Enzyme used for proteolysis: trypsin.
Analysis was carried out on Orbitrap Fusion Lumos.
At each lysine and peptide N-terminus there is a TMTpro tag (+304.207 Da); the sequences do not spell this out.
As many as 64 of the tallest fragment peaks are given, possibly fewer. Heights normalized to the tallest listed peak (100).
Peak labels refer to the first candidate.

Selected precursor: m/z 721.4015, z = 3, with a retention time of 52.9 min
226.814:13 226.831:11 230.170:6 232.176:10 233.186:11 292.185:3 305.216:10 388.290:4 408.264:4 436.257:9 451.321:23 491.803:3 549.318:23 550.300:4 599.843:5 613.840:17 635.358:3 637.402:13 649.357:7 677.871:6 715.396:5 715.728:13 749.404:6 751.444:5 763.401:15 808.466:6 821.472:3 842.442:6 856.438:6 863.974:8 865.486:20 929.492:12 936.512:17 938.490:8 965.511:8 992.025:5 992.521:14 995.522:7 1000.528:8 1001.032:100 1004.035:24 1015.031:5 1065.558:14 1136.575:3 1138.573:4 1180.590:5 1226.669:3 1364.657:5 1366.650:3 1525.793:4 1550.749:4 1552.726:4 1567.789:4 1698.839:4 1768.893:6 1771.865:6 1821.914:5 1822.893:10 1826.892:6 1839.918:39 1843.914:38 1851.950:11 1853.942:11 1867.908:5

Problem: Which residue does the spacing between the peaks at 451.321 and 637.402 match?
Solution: Observed difference: 186.081. Matching residue: tryptophan (W). Residue mass: 186.079.

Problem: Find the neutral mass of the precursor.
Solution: A neutral mass of 2161.183 Da follows from (m/z − 1.00728) × 3.

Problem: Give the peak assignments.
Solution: 305.216 -> whole tag, 408.264 -> a1, 436.257 -> b1, 451.321 -> y1, 491.803 -> b3^2+, 549.318 -> b4^2+, 550.300 -> b2, 613.840 -> b5^2+, 637.402 -> y2, 649.357 -> b6^2+, 677.871 -> b7^2+, 715.396 -> prec-H2O^3+, 715.728 -> prec-NH3^3+, 751.444 -> y3, 763.401 -> b9^2+, 808.466 -> y4, 856.438 -> b10^2+, 863.974 -> y10^2+, 865.486 -> y5, 936.512 -> y6, 1065.558 -> y7, 1180.590 -> y8, 1226.669 -> b5, 1525.793 -> b9

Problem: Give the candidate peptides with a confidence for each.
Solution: MNKDEAGGNWK
Assignment confidence: 0.99
Alternatives: n/a

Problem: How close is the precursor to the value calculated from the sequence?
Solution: The calculated m/z comes out at 721.3997, for an error of +2.5 ppm.

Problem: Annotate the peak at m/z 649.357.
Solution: The signal at m/z 649.357 corresponds to b6^2+, namely the first 6 residues (MNKDEA), charge 2+.